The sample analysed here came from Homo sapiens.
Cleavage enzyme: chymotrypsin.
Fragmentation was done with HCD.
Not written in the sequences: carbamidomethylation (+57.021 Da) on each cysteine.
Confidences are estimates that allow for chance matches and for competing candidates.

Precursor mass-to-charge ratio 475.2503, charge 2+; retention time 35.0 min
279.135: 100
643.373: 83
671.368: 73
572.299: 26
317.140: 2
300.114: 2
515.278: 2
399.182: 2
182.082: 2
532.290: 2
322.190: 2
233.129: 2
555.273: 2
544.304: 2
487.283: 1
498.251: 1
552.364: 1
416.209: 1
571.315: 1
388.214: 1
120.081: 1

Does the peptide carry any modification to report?
No, none.

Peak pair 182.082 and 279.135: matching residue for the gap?
Spacing 97.053 -> proline (P), residue mass 97.053.

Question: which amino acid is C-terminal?
Y = tyrosine.

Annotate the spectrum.
y1 = 182.082, y2 = 279.135, b2-NH3 = 300.114, b2 = 317.140, a3 = 388.214, b3-NH3 = 399.182, b3 = 416.209, a4 = 487.283, b4-NH3 = 498.251, b4 = 515.278, a5 = 544.304, b5-NH3 = 555.273, b5 = 572.299, a6 = 643.373, b6 = 671.368

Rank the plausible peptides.
#1 CRVVGVPY (confident)